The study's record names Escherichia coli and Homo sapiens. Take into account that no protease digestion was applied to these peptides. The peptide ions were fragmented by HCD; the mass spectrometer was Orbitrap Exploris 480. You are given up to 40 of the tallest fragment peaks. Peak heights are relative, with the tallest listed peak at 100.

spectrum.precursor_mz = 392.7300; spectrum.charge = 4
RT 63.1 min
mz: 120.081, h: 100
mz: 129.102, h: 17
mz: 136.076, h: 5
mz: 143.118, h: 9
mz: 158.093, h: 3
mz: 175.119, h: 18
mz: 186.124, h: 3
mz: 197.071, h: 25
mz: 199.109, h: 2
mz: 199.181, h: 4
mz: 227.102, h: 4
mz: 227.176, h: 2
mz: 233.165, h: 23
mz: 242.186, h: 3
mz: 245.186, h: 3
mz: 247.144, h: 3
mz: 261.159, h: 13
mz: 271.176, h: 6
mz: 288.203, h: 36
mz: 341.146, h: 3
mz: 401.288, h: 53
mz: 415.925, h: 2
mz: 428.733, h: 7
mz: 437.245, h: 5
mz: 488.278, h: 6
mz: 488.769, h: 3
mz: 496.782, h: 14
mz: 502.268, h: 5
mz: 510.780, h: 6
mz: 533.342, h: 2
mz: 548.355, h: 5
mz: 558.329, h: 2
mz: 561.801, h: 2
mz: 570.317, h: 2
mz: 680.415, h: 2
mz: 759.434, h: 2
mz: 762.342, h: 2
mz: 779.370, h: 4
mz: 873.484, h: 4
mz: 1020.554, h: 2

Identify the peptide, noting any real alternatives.
KIKYPENFFLLR
Reliability: near certain

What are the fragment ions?
175.119,y1
288.203,y2
401.288,y3
548.355,y4
242.186,b2
533.342,b4
759.434,b6
873.484,b7
437.245,b7^2
1020.554,b8
510.780,b8^2
158.093,y1-NH3
271.176,y2-NH3
428.733,b7-NH3^2
502.268,b8-NH3^2
199.109,int(PE-CO)
199.181,int(LL-CO)
227.102,int(PE)
227.176,int(LL)
233.165,int(FL-CO)
261.159,int(FL)
341.146,int(PEN)
120.081,imm F
136.076,imm Y

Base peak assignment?
m/z 120.081 is identified as imm F, representing the immonium ion of phenylalanine.

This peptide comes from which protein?
Serine/threonine-protein phosphatase PP1-alpha catalytic subunit (PPP1CA, P62136, Homo sapiens), residues 111 to 122; it is shared, with other genes numbering 2.

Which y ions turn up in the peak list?
y1, y2, y3 and y4.

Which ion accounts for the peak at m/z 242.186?
The ion b2 gives the peak at m/z 242.186; it corresponds to the first 2 residues (KI), charge 1+.